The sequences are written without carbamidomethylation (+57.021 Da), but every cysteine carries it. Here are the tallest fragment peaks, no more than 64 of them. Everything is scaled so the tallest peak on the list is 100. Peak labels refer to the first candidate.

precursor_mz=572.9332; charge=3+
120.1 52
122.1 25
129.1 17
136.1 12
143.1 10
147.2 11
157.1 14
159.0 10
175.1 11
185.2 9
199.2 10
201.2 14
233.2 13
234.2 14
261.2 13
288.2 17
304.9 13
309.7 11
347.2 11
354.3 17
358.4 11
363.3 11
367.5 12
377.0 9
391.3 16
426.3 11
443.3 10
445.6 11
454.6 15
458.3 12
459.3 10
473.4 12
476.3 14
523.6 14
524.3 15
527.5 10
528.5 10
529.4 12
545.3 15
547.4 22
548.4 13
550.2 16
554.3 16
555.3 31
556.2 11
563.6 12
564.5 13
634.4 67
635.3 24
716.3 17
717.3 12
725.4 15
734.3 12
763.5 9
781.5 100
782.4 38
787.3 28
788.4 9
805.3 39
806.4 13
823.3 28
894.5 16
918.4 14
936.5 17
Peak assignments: 147.2 y1 +K, 234.2 y2 +S, 347.2 y3 +L, 476.3 y4 +E, 547.4 y5 +A, 634.4 y6 +S, 781.5 y7 +F, 391.3 y7 2+, 894.5 y8 +I, 201.2 b3 2+ +EDR, 823.3 b7, 936.5 b8 +I, 129.1 y1-H2O, 458.3 y4-H2O, 550.2 b4-H2O, 734.3 b6-H2O, 725.4 b7-H3PO4, 805.3 b7-H2O, 363.3 b7-H3PO4 2+, 918.4 b8-H2O, 120.1 imm. F, 635.3 y6 M+1, 782.4 y7 M+1, 806.4 b7-H2O M+1
Putative IDs:
#1 EDRS[+79.9663]PSAIFSAELSK - firm, 98%
Mods: phosphorylation on S4; Elemental formula: C70H114N19O29P; Precursor error: +0.6 ppm; Species: Homo sapiens; Precursor neutral mass: 1715.778 Da; Order taken from the database: E1-R3, S4-A7

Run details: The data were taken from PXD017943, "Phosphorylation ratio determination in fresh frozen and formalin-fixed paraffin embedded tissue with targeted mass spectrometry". The biological material was derived from Homo sapiens. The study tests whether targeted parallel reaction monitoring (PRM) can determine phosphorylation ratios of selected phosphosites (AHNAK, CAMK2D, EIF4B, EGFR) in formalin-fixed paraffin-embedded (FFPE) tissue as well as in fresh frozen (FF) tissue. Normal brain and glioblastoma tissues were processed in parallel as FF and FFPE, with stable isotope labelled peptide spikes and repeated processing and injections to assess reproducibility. The sample: material: formalin-fixed paraffin-embedded brain tissue; clinical group: normal brain. The mass spectrometer used for acquisition was Orbitrap Fusion Lumos. Expect fragment mass errors of up to 0.5 m/z.